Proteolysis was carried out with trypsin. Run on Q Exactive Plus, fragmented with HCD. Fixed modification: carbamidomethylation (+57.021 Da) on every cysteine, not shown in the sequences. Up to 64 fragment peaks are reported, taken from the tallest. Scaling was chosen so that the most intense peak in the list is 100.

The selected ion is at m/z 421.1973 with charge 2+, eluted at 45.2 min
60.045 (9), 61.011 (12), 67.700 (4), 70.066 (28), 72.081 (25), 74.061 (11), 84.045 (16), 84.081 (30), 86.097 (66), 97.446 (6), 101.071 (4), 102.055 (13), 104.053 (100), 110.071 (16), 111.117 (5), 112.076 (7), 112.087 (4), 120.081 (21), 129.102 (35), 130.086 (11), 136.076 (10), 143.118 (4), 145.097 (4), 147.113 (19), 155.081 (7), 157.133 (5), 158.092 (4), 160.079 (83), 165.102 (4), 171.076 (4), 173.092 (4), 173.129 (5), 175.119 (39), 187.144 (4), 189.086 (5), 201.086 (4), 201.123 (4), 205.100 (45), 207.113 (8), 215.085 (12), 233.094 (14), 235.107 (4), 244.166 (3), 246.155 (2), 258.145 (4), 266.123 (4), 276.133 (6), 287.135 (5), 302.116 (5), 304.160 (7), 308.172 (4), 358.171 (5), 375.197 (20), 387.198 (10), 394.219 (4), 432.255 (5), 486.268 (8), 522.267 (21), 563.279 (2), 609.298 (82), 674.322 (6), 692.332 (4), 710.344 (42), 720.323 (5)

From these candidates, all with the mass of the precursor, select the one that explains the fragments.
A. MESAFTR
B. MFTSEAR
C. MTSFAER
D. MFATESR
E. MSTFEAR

MTSFAER, listed as C. Ion matches (b and y): 2 for A, 5 for B, 7 for C, 3 for D and 5 for E.

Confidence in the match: almost certain, 99%
Fragment matches: S immonium (60.05); T immonium (74.06); E-H2O immonium (84.05); E immonium (102.06); M immonium (104.05); R-NH3 immonium (112.09); F immonium (120.08); y1-NH3+ (158.09); int(TS-H2O) (171.08); int(AE-CO) (173.09); y1+ (175.12); int(TS) (189.09); int(AE) (201.09); a2+ (205.10); int(SF-CO) (207.11); b2-H2O+ (215.09); b2+ (233.09); int(SF) (235.11); y2-NH3+ (287.14); b3-H2O+ (302.12); y2+ (304.16); y3-NH3+ (358.17); y3+ (375.20); y4+ (522.27); y5+ (609.30); y6-H2O+ (692.33); y6+ (710.34)